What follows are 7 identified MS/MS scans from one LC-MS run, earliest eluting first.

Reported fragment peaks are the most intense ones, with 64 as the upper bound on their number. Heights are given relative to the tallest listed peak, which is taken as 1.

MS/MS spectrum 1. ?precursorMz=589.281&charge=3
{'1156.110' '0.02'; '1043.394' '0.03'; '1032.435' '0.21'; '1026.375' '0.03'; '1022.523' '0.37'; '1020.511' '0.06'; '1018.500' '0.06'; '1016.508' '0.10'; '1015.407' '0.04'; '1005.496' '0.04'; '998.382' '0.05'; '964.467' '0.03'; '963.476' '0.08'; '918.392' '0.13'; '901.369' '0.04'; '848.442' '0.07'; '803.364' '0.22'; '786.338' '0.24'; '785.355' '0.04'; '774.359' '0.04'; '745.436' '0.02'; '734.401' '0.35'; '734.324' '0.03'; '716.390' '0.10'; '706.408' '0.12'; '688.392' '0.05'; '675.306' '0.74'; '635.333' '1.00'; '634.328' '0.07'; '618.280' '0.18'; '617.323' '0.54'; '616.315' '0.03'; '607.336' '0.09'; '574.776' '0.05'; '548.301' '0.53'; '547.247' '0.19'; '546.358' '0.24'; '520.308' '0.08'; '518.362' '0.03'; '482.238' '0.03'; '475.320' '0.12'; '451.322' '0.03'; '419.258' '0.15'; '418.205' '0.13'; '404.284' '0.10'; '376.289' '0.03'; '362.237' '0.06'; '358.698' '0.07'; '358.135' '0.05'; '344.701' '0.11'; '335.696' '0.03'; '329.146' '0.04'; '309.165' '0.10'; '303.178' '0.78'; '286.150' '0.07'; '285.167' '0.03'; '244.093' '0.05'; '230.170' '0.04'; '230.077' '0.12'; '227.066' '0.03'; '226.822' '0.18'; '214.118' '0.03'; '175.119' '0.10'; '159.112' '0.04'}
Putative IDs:
- (tmtpro)-GGESVNDQGAEDQR (99%)
Residues whose order the peaks leave open: none
Ions assigned:
{'1156.110' '0.02' "unassigned"; '1043.394' '0.03' "unassigned"; '1032.435' '0.21' "y9"; '1026.375' '0.03' "unassigned"; '1022.523' '0.37' "unassigned"; '1020.511' '0.06' "unassigned"; '1018.500' '0.06' "unassigned"; '1016.508' '0.10' "unassigned"; '1015.407' '0.04' "y9-NH3"; '1005.496' '0.04' "unassigned"; '998.382' '0.05' "unassigned"; '964.467' '0.03' "unassigned"; '963.476' '0.08' "b7"; '918.392' '0.13' "y8"; '901.369' '0.04' "y8-NH3"; '848.442' '0.07' "b6"; '803.364' '0.22' "y7"; '786.338' '0.24' "y7-NH3"; '785.355' '0.04' "y7-H2O"; '774.359' '0.04' "unassigned"; '745.436' '0.02' "unassigned"; '734.401' '0.35' "b5"; '734.324' '0.03' "unassigned"; '716.390' '0.10' "b5-H2O"; '706.408' '0.12' "a5"; '688.392' '0.05' "unassigned"; '675.306' '0.74' "y6"; '635.333' '1.00' "b4"; '634.328' '0.07' "unassigned"; '618.280' '0.18' "y5"; '617.323' '0.54' "b4-H2O"; '616.315' '0.03' "unassigned"; '607.336' '0.09' "a4"; '574.776' '0.05' "unassigned"; '548.301' '0.53' "b3"; '547.247' '0.19' "y4"; '546.358' '0.24' "unassigned"; '520.308' '0.08' "a3"; '518.362' '0.03' "unassigned"; '482.238' '0.03' "unassigned"; '475.320' '0.12' "unassigned"; '451.322' '0.03' "unassigned"; '419.258' '0.15' "b2"; '418.205' '0.13' "y3"; '404.284' '0.10' "unassigned"; '376.289' '0.03' "unassigned"; '362.237' '0.06' "b1"; '358.698' '0.07' "unassigned"; '358.135' '0.05' "int(NDQ)"; '344.701' '0.11' "unassigned"; '335.696' '0.03' "unassigned"; '329.146' '0.04' "int(VND)"; '309.165' '0.10' "unassigned"; '303.178' '0.78' "y2"; '286.150' '0.07' "y2-NH3"; '285.167' '0.03' "y2-H2O"; '244.093' '0.05' "int(DQ)"; '230.170' '0.04' "unassigned"; '230.077' '0.12' "int(ND)"; '227.066' '0.03' "unassigned"; '226.822' '0.18' "unassigned"; '214.118' '0.03' "int(VN)"; '175.119' '0.10' "y1"; '159.112' '0.04' "unassigned"}

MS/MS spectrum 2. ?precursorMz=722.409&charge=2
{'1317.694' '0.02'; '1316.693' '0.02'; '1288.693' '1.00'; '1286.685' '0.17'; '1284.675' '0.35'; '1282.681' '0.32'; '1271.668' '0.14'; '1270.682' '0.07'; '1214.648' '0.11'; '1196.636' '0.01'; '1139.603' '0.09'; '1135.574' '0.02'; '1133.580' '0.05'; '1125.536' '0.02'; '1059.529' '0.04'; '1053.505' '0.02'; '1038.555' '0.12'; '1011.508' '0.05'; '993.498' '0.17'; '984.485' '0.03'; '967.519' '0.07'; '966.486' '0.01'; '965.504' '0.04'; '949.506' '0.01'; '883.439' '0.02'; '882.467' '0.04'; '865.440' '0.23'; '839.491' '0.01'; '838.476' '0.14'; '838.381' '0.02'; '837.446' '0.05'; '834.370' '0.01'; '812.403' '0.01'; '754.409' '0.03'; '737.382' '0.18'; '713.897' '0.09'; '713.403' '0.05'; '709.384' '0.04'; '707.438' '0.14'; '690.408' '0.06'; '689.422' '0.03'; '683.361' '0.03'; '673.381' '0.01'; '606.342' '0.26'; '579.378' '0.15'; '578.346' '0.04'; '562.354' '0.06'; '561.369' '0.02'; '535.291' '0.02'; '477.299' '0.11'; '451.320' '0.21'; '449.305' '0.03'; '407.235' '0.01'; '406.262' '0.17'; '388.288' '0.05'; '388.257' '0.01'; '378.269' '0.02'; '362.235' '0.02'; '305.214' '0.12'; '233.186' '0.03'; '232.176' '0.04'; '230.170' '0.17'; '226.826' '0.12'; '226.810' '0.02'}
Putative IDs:
- (tmtpro)-TAEMQQK(tmtpro) (99%)
Residues whose order the peaks leave open: none
Ions assigned:
{'1317.694' '0.02' "unassigned"; '1316.693' '0.02' "unassigned"; '1288.693' '1.00' "unassigned"; '1286.685' '0.17' "unassigned"; '1284.675' '0.35' "unassigned"; '1282.681' '0.32' "unassigned"; '1271.668' '0.14' "unassigned"; '1270.682' '0.07' "unassigned"; '1214.648' '0.11' "unassigned"; '1196.636' '0.01' "unassigned"; '1139.603' '0.09' "unassigned"; '1135.574' '0.02' "unassigned"; '1133.580' '0.05' "unassigned"; '1125.536' '0.02' "unassigned"; '1059.529' '0.04' "unassigned"; '1053.505' '0.02' "unassigned"; '1038.555' '0.12' "y6"; '1011.508' '0.05' "unassigned"; '993.498' '0.17' "b6"; '984.485' '0.03' "unassigned"; '967.519' '0.07' "y5"; '966.486' '0.01' "unassigned"; '965.504' '0.04' "a6"; '949.506' '0.01' "y5-H2O"; '883.439' '0.02' "unassigned"; '882.467' '0.04' "unassigned"; '865.440' '0.23' "b5"; '839.491' '0.01' "unassigned"; '838.476' '0.14' "y4"; '838.381' '0.02' "unassigned"; '837.446' '0.05' "a5"; '834.370' '0.01' "unassigned"; '812.403' '0.01' "unassigned"; '754.409' '0.03' "unassigned"; '737.382' '0.18' "b4"; '713.897' '0.09' "precursor-NH3++"; '713.403' '0.05' "precursor-H2O++"; '709.384' '0.04' "a4"; '707.438' '0.14' "y3"; '690.408' '0.06' "y3-NH3"; '689.422' '0.03' "y3-H2O"; '683.361' '0.03' "unassigned"; '673.381' '0.01' "unassigned"; '606.342' '0.26' "b3"; '579.378' '0.15' "y2"; '578.346' '0.04' "a3"; '562.354' '0.06' "y2-NH3"; '561.369' '0.02' "y2-H2O"; '535.291' '0.02' "unassigned"; '477.299' '0.11' "b2"; '451.320' '0.21' "y1"; '449.305' '0.03' "a2"; '407.235' '0.01' "unassigned"; '406.262' '0.17' "b1"; '388.288' '0.05' "unassigned"; '388.257' '0.01' "unassigned"; '378.269' '0.02' "a1"; '362.235' '0.02' "unassigned"; '305.214' '0.12' "whole tag"; '233.186' '0.03' "unassigned"; '232.176' '0.04' "unassigned"; '230.170' '0.17' "unassigned"; '226.826' '0.12' "unassigned"; '226.810' '0.02' "unassigned"}

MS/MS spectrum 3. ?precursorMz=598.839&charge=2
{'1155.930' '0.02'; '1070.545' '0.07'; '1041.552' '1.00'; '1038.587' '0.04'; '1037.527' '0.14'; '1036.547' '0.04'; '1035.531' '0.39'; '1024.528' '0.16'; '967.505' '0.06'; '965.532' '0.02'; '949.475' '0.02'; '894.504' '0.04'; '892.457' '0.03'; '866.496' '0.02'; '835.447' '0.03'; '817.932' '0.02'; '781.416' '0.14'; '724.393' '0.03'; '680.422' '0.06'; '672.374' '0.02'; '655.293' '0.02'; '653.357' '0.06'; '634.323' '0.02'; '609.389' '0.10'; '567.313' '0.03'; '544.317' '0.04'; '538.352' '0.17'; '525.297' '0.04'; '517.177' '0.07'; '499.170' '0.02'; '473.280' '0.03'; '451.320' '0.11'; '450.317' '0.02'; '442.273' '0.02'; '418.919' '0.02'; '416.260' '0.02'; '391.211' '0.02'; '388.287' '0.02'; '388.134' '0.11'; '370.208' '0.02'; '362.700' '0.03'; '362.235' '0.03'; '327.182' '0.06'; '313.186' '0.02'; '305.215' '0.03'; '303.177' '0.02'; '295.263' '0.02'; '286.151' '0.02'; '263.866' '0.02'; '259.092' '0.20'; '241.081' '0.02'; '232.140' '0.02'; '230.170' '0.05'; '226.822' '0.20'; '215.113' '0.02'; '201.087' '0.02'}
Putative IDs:
- (tmtpro)-GYQAGIAGR (90%)
Residues whose order the peaks leave open: G8-R9
Ions assigned:
{'1155.930' '0.02' "unassigned"; '1070.545' '0.07' "unassigned"; '1041.552' '1.00' "unassigned"; '1038.587' '0.04' "unassigned"; '1037.527' '0.14' "unassigned"; '1036.547' '0.04' "unassigned"; '1035.531' '0.39' "unassigned"; '1024.528' '0.16' "unassigned"; '967.505' '0.06' "unassigned"; '965.532' '0.02' "b7"; '949.475' '0.02' "unassigned"; '894.504' '0.04' "b6"; '892.457' '0.03' "unassigned"; '866.496' '0.02' "unassigned"; '835.447' '0.03' "y8"; '817.932' '0.02' "unassigned"; '781.416' '0.14' "b5"; '724.393' '0.03' "b4"; '680.422' '0.06' "unassigned"; '672.374' '0.02' "y7"; '655.293' '0.02' "unassigned"; '653.357' '0.06' "b3"; '634.323' '0.02' "unassigned"; '609.389' '0.10' "unassigned"; '567.313' '0.03' "unassigned"; '544.317' '0.04' "y6"; '538.352' '0.17' "unassigned"; '525.297' '0.04' "b2"; '517.177' '0.07' "unassigned"; '499.170' '0.02' "unassigned"; '473.280' '0.03' "y5"; '451.320' '0.11' "unassigned"; '450.317' '0.02' "unassigned"; '442.273' '0.02' "unassigned"; '418.919' '0.02' "unassigned"; '416.260' '0.02' "y4"; '391.211' '0.02' "unassigned"; '388.287' '0.02' "unassigned"; '388.134' '0.11' "unassigned"; '370.208' '0.02' "unassigned"; '362.700' '0.03' "unassigned"; '362.235' '0.03' "b1"; '327.182' '0.06' "unassigned"; '313.186' '0.02' "unassigned"; '305.215' '0.03' "whole tag"; '303.177' '0.02' "y3"; '295.263' '0.02' "unassigned"; '286.151' '0.02' "y3-NH3"; '263.866' '0.02' "unassigned"; '259.092' '0.20' "unassigned"; '241.081' '0.02' "unassigned"; '232.140' '0.02' "y2"; '230.170' '0.05' "unassigned"; '226.822' '0.20' "unassigned"; '215.113' '0.02' "y2-NH3"; '201.087' '0.02' "unassigned"}

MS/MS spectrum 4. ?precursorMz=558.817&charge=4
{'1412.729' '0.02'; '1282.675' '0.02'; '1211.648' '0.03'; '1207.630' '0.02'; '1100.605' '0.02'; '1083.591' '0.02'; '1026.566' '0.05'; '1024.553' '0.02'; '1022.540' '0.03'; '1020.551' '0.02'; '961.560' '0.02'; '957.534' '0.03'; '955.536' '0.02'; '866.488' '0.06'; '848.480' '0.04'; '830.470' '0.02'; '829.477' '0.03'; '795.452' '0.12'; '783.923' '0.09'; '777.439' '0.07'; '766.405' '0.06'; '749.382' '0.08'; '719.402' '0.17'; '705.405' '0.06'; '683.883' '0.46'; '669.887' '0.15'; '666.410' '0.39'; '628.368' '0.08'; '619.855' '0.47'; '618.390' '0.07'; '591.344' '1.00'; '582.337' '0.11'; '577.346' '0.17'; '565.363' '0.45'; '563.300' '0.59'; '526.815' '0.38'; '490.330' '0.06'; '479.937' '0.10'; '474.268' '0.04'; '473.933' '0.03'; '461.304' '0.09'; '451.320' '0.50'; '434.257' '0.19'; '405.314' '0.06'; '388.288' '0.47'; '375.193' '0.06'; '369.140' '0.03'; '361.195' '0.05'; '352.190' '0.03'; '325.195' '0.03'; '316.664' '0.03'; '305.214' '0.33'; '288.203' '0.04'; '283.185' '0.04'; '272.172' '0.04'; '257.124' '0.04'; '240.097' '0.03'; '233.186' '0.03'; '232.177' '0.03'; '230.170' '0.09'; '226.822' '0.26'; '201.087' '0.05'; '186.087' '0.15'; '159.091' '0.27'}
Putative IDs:
- (tmtpro)-EEWK(tmtpro)GQAETNK(tmtpro) (99%)
Residues whose order the peaks leave open: none
Ions assigned:
{'1412.729' '0.02' "unassigned"; '1282.675' '0.02' "unassigned"; '1211.648' '0.03' "unassigned"; '1207.630' '0.02' "unassigned"; '1100.605' '0.02' "unassigned"; '1083.591' '0.02' "unassigned"; '1026.566' '0.05' "unassigned"; '1024.553' '0.02' "unassigned"; '1022.540' '0.03' "unassigned"; '1020.551' '0.02' "unassigned"; '961.560' '0.02' "unassigned"; '957.534' '0.03' "unassigned"; '955.536' '0.02' "unassigned"; '866.488' '0.06' "y5"; '848.480' '0.04' "y5-H2O"; '830.470' '0.02' "unassigned"; '829.477' '0.03' "unassigned"; '795.452' '0.12' "y4"; '783.923' '0.09' "b8++"; '777.439' '0.07' "y4-H2O"; '766.405' '0.06' "unassigned"; '749.382' '0.08' "b3"; '719.402' '0.17' "b7++"; '705.405' '0.06' "unassigned"; '683.883' '0.46' "b6++"; '669.887' '0.15' "unassigned"; '666.410' '0.39' "y3"; '628.368' '0.08' "unassigned"; '619.855' '0.47' "b5++"; '618.390' '0.07' "int(K(tmtpro)GQ)"; '591.344' '1.00' "b4++"; '582.337' '0.11' "b4-H2O++"; '577.346' '0.17' "unassigned"; '565.363' '0.45' "y2"; '563.300' '0.59' "b2"; '526.815' '0.38' "unassigned"; '490.330' '0.06' "int(K(tmtpro)G)"; '479.937' '0.10' "unassigned"; '474.268' '0.04' "unassigned"; '473.933' '0.03' "unassigned"; '461.304' '0.09' "unassigned"; '451.320' '0.50' "y1"; '434.257' '0.19' "b1"; '405.314' '0.06' "unassigned"; '388.288' '0.47' "unassigned"; '375.193' '0.06' "unassigned"; '369.140' '0.03' "unassigned"; '361.195' '0.05' "unassigned"; '352.190' '0.03' "unassigned"; '325.195' '0.03' "y3-NH3++"; '316.664' '0.03' "unassigned"; '305.214' '0.33' "whole tag"; '288.203' '0.04' "unassigned"; '283.185' '0.04' "y2++"; '272.172' '0.04' "unassigned"; '257.124' '0.04' "int(GQA)"; '240.097' '0.03' "unassigned"; '233.186' '0.03' "unassigned"; '232.177' '0.03' "unassigned"; '230.170' '0.09' "unassigned"; '226.822' '0.26' "unassigned"; '201.087' '0.05' "int(AE)"; '186.087' '0.15' "int(GQ)"; '159.091' '0.27' "imm. W"}

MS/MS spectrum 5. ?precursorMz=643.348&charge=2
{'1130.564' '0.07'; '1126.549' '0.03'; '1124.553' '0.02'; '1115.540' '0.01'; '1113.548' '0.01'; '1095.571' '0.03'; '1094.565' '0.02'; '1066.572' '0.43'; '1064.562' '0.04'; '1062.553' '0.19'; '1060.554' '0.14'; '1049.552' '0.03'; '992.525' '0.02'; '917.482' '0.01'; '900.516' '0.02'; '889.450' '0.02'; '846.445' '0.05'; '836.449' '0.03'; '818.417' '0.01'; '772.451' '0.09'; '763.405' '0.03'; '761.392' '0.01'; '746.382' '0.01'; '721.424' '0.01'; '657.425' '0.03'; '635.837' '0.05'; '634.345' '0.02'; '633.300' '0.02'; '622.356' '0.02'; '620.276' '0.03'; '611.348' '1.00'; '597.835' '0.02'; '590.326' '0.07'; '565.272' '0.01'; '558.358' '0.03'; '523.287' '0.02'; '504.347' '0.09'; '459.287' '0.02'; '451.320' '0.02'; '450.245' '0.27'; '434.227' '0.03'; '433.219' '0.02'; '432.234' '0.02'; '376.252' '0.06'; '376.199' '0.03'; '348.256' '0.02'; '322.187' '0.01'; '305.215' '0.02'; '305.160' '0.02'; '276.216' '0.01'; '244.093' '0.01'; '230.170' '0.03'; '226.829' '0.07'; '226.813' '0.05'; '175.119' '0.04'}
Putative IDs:
- (tmtpro)-AM(ox)VVDQFR (99%)
Residues whose order the peaks leave open: none
Ions assigned:
{'1130.564' '0.07' "unassigned"; '1126.549' '0.03' "unassigned"; '1124.553' '0.02' "unassigned"; '1115.540' '0.01' "unassigned"; '1113.548' '0.01' "unassigned"; '1095.571' '0.03' "unassigned"; '1094.565' '0.02' "unassigned"; '1066.572' '0.43' "unassigned"; '1064.562' '0.04' "unassigned"; '1062.553' '0.19' "unassigned"; '1060.554' '0.14' "unassigned"; '1049.552' '0.03' "unassigned"; '992.525' '0.02' "unassigned"; '917.482' '0.01' "unassigned"; '900.516' '0.02' "b6-CH4SO"; '889.450' '0.02' "unassigned"; '846.445' '0.05' "y7-CH4SO"; '836.449' '0.03' "b5"; '818.417' '0.01' "unassigned"; '772.451' '0.09' "b5-CH4SO"; '763.405' '0.03' "y6"; '761.392' '0.01' "unassigned"; '746.382' '0.01' "y6-NH3"; '721.424' '0.01' "b4"; '657.425' '0.03' "b4-CH4SO"; '635.837' '0.05' "unassigned"; '634.345' '0.02' "precursor-H2O++"; '633.300' '0.02' "unassigned"; '622.356' '0.02' "b3"; '620.276' '0.03' "unassigned"; '611.348' '1.00' "precursor-CH4SO++"; '597.835' '0.02' "unassigned"; '590.326' '0.07' "unassigned"; '565.272' '0.01' "y4"; '558.358' '0.03' "b3-CH4SO"; '523.287' '0.02' "b2"; '504.347' '0.09' "unassigned"; '459.287' '0.02' "b2-CH4SO"; '451.320' '0.02' "unassigned"; '450.245' '0.27' "y3"; '434.227' '0.03' "unassigned"; '433.219' '0.02' "y3-NH3"; '432.234' '0.02' "y3-H2O"; '376.252' '0.06' "b1"; '376.199' '0.03' "unassigned"; '348.256' '0.02' "a1"; '322.187' '0.01' "y2"; '305.215' '0.02' "whole tag"; '305.160' '0.02' "y2-NH3"; '276.216' '0.01' "unassigned"; '244.093' '0.01' "unassigned"; '230.170' '0.03' "unassigned"; '226.829' '0.07' "unassigned"; '226.813' '0.05' "unassigned"; '175.119' '0.04' "y1"}

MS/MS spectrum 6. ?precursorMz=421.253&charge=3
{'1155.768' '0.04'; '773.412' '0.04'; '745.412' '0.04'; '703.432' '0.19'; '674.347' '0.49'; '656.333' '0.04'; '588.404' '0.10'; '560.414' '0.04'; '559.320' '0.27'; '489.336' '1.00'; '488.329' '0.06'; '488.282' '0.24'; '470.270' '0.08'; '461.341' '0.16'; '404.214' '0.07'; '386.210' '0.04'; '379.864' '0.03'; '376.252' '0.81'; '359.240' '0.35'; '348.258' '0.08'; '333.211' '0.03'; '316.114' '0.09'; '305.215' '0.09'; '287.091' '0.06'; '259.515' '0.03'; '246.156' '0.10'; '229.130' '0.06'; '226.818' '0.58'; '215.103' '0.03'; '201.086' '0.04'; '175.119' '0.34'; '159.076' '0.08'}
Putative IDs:
- (tmtpro)-ALVDAELAR (99%)
Residues whose order the peaks leave open: none
Ions assigned:
{'1155.768' '0.04' "unassigned"; '773.412' '0.04' "y7"; '745.412' '0.04' "unassigned"; '703.432' '0.19' "b4"; '674.347' '0.49' "y6"; '656.333' '0.04' "y6-H2O"; '588.404' '0.10' "b3"; '560.414' '0.04' "a3"; '559.320' '0.27' "y5"; '489.336' '1.00' "b2"; '488.329' '0.06' "unassigned"; '488.282' '0.24' "y4"; '470.270' '0.08' "y4-H2O"; '461.341' '0.16' "a2"; '404.214' '0.07' "unassigned"; '386.210' '0.04' "unassigned"; '379.864' '0.03' "unassigned"; '376.252' '0.81' "b1"; '359.240' '0.35' "y3"; '348.258' '0.08' "a1"; '333.211' '0.03' "unassigned"; '316.114' '0.09' "int(DAE)"; '305.215' '0.09' "whole tag"; '287.091' '0.06' "unassigned"; '259.515' '0.03' "unassigned"; '246.156' '0.10' "y2"; '229.130' '0.06' "y2-NH3"; '226.818' '0.58' "unassigned"; '215.103' '0.03' "int(VD)"; '201.086' '0.04' "int(AE)"; '175.119' '0.34' "y1"; '159.076' '0.08' "unassigned"}

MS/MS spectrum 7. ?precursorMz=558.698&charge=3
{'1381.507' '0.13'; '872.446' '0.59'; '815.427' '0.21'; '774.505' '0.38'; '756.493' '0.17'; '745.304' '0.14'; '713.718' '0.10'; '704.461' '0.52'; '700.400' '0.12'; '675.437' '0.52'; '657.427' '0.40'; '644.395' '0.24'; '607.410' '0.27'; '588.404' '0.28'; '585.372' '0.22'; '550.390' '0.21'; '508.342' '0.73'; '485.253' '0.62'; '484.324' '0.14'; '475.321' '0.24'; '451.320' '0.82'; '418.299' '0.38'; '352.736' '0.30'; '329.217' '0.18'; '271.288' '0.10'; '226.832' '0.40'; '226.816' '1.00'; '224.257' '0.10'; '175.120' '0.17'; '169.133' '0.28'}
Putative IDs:
- (tmtpro)-GILSVPVPVGK(tmtpro) (99%)
Residues whose order the peaks leave open: G1-I2, P6-V7
Ions assigned:
{'1381.507' '0.13' "unassigned"; '872.446' '0.59' "unassigned"; '815.427' '0.21' "unassigned"; '774.505' '0.38' "b5"; '756.493' '0.17' "b5-H2O"; '745.304' '0.14' "unassigned"; '713.718' '0.10' "unassigned"; '704.461' '0.52' "y4"; '700.400' '0.12' "unassigned"; '675.437' '0.52' "b4"; '657.427' '0.40' "b4-H2O"; '644.395' '0.24' "unassigned"; '607.410' '0.27' "y3"; '588.404' '0.28' "b3"; '585.372' '0.22' "unassigned"; '550.390' '0.21' "unassigned"; '508.342' '0.73' "y2"; '485.253' '0.62' "unassigned"; '484.324' '0.14' "unassigned"; '475.321' '0.24' "b2"; '451.320' '0.82' "y1"; '418.299' '0.38' "unassigned"; '352.736' '0.30' "y4++"; '329.217' '0.18' "unassigned"; '271.288' '0.10' "unassigned"; '226.832' '0.40' "unassigned"; '226.816' '1.00' "unassigned"; '224.257' '0.10' "unassigned"; '175.120' '0.17' "unassigned"; '169.133' '0.28' "unassigned"}

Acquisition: For digestion, trypsin was used. Recorded on Orbitrap Fusion Lumos.